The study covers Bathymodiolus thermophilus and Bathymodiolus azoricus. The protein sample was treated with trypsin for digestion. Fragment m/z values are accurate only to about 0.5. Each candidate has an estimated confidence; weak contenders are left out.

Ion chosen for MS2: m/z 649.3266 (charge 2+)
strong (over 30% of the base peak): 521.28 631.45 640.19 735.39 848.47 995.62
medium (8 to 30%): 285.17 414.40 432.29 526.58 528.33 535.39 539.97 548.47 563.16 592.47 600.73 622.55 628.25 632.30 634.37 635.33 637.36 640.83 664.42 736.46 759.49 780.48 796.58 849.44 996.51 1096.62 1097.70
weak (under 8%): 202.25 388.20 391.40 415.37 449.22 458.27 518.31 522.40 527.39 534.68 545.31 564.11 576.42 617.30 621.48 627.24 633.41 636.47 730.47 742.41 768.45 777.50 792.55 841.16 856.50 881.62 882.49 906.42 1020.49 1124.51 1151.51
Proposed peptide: NSTFLTLDQMK - confident
Modifications: none
Elemental formula: C56H92N14O19S
Share of listed intensity explained: 55%
Bond coverage: 9 of 10
Precursor neutral mass: 1296.639 Da
Order not shown by the fragments: D8-Q9
Assigned peaks: 202.25 (b2) | 285.17 (b3-H2O) | 388.20 (y3-H2O) | 432.29 (b4-H2O) | 521.28 (y4) | 522.40 (y4 13C) | 539.97 (y9-H2O^2+) | 545.31 (b5-H2O) | 592.47 (y10^2+) | 617.30 (y5-NH3) | 634.37 (y5) | 635.33 (y5 13C) | 640.19 (precursor-H2O^2+) | 664.42 (b6) | 735.39 (y6) | 736.46 (y6 13C) | 759.49 (b7-H2O) | 777.50 (b7) | 848.47 (y7) | 849.44 (y7 13C) | 995.62 (y8) | 996.51 (y8 13C) | 1020.49 (b9) | 1096.62 (y9) | 1097.70 (y9 13C) | 1151.51 (b10)